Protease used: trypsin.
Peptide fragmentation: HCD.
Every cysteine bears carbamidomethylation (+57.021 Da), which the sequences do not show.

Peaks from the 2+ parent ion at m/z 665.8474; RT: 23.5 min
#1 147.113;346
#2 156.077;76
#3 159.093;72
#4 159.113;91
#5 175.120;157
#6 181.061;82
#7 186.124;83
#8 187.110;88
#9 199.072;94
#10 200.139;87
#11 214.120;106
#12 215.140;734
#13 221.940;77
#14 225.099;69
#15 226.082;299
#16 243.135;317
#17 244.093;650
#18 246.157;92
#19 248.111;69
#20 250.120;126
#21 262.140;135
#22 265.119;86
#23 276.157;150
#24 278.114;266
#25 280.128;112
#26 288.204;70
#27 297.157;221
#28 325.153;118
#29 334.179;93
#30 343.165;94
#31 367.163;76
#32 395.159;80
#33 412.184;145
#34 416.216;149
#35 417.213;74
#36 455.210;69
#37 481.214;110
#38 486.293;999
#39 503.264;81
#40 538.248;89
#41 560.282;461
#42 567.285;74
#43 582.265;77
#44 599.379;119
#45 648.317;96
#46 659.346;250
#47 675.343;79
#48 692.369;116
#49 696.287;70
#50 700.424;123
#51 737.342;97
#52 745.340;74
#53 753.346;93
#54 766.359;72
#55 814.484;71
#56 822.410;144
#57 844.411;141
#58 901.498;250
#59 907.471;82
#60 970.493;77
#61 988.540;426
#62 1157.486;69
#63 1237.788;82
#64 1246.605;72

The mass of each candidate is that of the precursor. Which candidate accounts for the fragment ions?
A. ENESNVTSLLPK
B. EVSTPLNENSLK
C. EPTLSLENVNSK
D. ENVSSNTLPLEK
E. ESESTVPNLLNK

Which one? D, ENVSSNTLPLEK.

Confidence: 0.99
Peak assignments:
y1 147.113
y2 276.157
y4 486.293
y5 599.379
y6 700.424
y8 901.498
y9 988.540
b2 244.093
b3 343.165
b2-H2O 226.082
b3-H2O 325.153
b4-H2O 412.184
SNTL internal 416.216